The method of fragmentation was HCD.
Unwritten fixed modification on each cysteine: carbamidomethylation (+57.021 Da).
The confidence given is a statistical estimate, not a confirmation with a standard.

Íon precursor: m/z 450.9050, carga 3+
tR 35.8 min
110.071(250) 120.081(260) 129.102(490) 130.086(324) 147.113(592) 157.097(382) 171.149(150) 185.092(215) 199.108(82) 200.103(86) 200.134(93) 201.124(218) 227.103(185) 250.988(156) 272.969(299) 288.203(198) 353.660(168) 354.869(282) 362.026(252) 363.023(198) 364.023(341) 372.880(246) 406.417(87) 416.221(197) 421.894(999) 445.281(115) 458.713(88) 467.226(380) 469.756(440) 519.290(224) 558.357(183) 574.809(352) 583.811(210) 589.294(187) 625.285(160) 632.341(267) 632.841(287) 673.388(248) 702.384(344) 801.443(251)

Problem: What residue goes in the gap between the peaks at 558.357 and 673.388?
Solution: Gap 115.031: aspartate (D), residue mass 115.027.

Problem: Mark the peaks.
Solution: 147.113 = y1; 445.281 = y4; 558.357 = y5; 673.388 = y6; 801.443 = y7; 469.756 = y8^2+; 519.290 = y9^2+; 583.811 = y10^2+; 632.341 = y11^2+; 421.894 = y11^3+; 185.092 = b2; 129.102 = y1-H2O; 130.086 = y1-NH3; 574.809 = y10-H2O^2+; 157.097 = a2; 110.071 = imm(H); 632.841 = y11^2+ isotope

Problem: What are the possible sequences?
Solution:
1. SPEVHQDLNALK | 99%